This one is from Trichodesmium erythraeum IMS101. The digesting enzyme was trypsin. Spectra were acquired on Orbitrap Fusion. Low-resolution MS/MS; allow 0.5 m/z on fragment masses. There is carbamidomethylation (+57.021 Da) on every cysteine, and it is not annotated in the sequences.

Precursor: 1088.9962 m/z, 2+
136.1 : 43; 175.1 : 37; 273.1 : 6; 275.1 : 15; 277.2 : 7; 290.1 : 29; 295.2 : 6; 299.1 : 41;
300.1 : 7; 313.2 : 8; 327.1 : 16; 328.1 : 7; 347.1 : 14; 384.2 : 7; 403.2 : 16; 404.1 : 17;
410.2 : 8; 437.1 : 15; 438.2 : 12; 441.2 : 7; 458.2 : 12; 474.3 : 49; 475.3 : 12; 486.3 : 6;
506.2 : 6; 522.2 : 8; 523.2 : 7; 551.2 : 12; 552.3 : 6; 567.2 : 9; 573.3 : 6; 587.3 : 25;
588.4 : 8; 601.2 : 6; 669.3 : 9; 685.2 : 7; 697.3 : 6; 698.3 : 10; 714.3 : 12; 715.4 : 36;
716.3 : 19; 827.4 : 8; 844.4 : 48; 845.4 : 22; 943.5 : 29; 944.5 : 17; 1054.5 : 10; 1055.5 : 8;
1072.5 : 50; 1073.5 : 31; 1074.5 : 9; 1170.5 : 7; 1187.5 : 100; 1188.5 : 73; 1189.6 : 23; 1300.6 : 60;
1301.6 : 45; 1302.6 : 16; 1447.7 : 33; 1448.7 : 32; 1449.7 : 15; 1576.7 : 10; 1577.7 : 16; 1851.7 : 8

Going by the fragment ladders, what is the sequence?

The precursor ion at m/z 1088.9962 carries charge 2+, so its neutral mass is 2175.978 Da.

Starting from water plus a proton (19.018), the y series reads from the C-terminus:
y1 175.1: +156.1 = R
y2 290.1: +115.0 = D
y3 403.2: +113.1 = L/I
y4 474.3: +71.1 = A
y5 587.3: +113.0 = L/I
y6 715.4: +128.1 = K/Q
y7 844.4: +129.0 = E
y8 943.5: +99.1 = V
y9 1072.5: +129.0 = E
y10 1187.5: +115.0 = D
y11 1300.6: +113.1 = L/I
y12 1447.7: +147.1 = F
y13 1576.7: +129.0 = E
How far from the last y ion to MH+? 600.3 = an unread stretch

The b ladder begins at 1.007 (a proton) and is read from the N-terminus:
b2 327.1: +326.1 = a mass that would fit Y + Y
b3 384.2: +57.1 = G
b4 441.2: +57.0 = G
b5 601.2: +160.0 = C(+57.02)

Result: {326.1}GGCEFLDEVE(K/Q)LALDR, incomplete where a mass is shown. Read L as L or I.

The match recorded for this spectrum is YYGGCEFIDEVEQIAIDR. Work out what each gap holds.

Gap 326.1 -> YY (326.127)
Whole peptide: calculated 2175.978 Da, measured 2175.978.

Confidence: very strong
Interpreted peaks: y(1) = 175.1, y(2)-NH3 = 273.1, y(2) = 290.1, a(2) = 299.1, b(2) = 327.1, b(3) = 384.2, y(3) = 403.2, b(4) = 441.2, y(4) = 474.3, y(4) M+1 = 475.3, a(5) = 573.3, y(5) = 587.3, y(5) M+1 = 588.4, b(5) = 601.2, y(6)-H2O = 697.3, y(6)-NH3 = 698.3, y(6) = 715.4, y(6) M+1 = 716.3, y(7)-NH3 = 827.4, y(7) = 844.4, y(7) M+1 = 845.4, y(8) = 943.5, y(8) M+1 = 944.5, y(9)-H2O = 1054.5, y(9) = 1072.5, y(9) M+1 = 1073.5, y(10)-NH3 = 1170.5, y(10) = 1187.5, y(10) M+1 = 1188.5, y(11) = 1300.6, y(11) M+1 = 1301.6, y(12) = 1447.7, y(12) M+1 = 1448.7, y(13) = 1576.7